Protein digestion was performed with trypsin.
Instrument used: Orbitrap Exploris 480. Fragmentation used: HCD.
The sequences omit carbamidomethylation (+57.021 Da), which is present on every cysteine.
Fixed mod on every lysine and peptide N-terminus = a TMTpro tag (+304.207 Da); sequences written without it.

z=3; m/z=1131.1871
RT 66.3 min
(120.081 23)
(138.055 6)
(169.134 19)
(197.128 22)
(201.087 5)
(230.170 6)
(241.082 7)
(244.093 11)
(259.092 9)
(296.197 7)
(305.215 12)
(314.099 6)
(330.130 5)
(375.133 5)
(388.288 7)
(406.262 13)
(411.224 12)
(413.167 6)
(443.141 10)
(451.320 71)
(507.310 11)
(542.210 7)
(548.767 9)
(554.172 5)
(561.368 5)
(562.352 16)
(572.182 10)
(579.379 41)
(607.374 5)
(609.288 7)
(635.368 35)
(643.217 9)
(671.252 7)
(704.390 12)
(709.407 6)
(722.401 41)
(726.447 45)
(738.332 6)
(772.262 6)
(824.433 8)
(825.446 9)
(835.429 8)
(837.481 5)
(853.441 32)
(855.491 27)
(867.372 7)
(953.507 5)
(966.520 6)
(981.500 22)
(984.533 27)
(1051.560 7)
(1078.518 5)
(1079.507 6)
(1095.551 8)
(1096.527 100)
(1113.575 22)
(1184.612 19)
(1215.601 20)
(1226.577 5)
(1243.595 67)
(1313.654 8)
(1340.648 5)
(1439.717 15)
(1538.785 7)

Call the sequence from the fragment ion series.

Given a precursor m/z of 1131.1871 and a charge of 3+, the neutral mass equals 3390.539 Da.

With water plus a proton (19.018) as the starting point, the y ladder from the C-terminus reads:
y1 451.320: +432.302 = K(+304.21)
y2 579.379: +128.059 = Q
y3 726.447: +147.068 = F
y4 855.491: +129.044 = E
y5 984.533: +129.042 = E
y6 1113.575: +129.042 = E
y7 1184.612: +71.037 = A
y8 1313.654: +129.042 = E
Intact peptide (MH+) less the final y ion: 2077.89 = a gap (residues unknown)

b ladder, read from the N-terminal end, beginning with a proton (1.007):
b1 406.262: +405.255 = T with the terminal +304.21
b2 507.310: +101.048 = T
b3 635.368: +128.058 = Q
b4 722.401: +87.033 = S
b5 853.441: +131.040 = M
b6 981.500: +128.059 = Q
b7 1096.527: +115.027 = D
b8 1243.595: +147.068 = F
b9 1340.648: +97.053 = P
b10 1439.717: +99.069 = V
b11 1538.785: +99.068 = V

From b 1538.785, y 1313.654 and the neutral mass: 540.12 = a gap (residues unknown)

These steps get as far as TTQSMQDFPVV{540.12}EAEEEFQK, leaving the gaps open.

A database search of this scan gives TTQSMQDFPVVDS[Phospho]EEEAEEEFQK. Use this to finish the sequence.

540.12 = DS[Phospho]EE (calculated 540.110)
Whole peptide: calculated 3390.535 Da, measured 3390.539.

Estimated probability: 0.99
Peak labels:
| m/z | ion |
|---|---|
| 120.081 | immonium F |
| 169.134 | PV-28 internal |
| 197.128 | PV internal |
| 201.087 | EA internal |
| 241.082 | EE-18 internal |
| 244.093 | QD internal |
| 259.092 | EE internal |
| 296.197 | PVV internal |
| 305.215 | cleaved tag |
| 330.130 | EEA internal |
| 375.133 | MQD internal |
| 406.262 | b1 |
| 411.224 | PVVD internal |
| 451.320 | y1 |
| 507.310 | b2 |
| 561.368 | y2-18 |
| 562.352 | y2-17 |
| 579.379 | y2 |
| 607.374 | a3 |
| 635.368 | b3 |
| 704.390 | b4-18 |
| 722.401 | b4 |
| 726.447 | y3 |
| 825.446 | a5 |
| 835.429 | b5-18 |
| 837.481 | y4-18 |
| 853.441 | b5 |
| 855.491 | y4 |
| 953.507 | a6 |
| 966.520 | y5-18 |
| 981.500 | b6 |
| 984.533 | y5 |
| 1078.518 | b7-18 |
| 1079.507 | b7-17 |
| 1096.527 | b7 |
| 1113.575 | y6 |
| 1184.612 | y7 |
| 1215.601 | a8 |
| 1226.577 | b8-17 |
| 1243.595 | b8 |
| 1313.654 | y8 |
| 1340.648 | b9 |
| 1439.717 | b10 |
| 1538.785 | b11 |